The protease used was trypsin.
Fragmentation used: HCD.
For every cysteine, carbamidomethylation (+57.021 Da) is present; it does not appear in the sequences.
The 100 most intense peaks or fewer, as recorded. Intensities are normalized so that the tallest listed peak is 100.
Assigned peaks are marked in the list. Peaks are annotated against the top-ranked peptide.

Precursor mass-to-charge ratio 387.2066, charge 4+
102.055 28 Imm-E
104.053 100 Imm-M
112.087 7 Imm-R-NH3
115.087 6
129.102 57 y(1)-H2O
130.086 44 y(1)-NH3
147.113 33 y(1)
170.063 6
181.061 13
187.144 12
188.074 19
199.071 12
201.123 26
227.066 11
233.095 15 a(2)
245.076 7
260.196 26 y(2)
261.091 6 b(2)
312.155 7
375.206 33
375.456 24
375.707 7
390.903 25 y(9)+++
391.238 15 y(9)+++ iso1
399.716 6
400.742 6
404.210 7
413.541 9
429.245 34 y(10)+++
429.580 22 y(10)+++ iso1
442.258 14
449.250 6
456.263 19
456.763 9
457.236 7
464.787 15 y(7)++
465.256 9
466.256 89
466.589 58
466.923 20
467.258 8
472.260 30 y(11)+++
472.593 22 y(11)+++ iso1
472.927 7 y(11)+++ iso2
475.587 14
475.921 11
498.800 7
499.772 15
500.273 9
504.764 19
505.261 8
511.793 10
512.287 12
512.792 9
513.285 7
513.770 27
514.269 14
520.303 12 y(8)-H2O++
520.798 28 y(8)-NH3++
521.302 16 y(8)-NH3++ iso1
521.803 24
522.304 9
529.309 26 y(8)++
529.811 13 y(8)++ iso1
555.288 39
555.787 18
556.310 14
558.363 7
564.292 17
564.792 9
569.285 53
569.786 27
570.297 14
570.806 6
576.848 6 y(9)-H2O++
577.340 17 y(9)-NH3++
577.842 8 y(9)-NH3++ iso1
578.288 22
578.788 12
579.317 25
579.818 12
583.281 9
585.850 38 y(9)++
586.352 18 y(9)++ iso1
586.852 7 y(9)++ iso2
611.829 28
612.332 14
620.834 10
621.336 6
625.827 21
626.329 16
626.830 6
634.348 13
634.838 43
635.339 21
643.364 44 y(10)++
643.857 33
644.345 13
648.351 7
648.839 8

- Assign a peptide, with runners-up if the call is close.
  1. MEDIERQVRELK: 99%

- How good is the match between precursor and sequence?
  We calculate m/z 387.2068, so the error is -0.5 ppm.

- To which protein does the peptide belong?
  Structural maintenance of chromosomes protein 3 (SMC3, Q9UQE7), residues 267 to 278.

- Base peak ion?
  m/z 104.053 corresponds to Imm-M, i.e. the immonium ion of methionine.

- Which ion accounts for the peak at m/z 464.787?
  You are looking at y(7)++ at m/z 464.787, which corresponds to the last 7 residues (RQVRELK), charge 2+.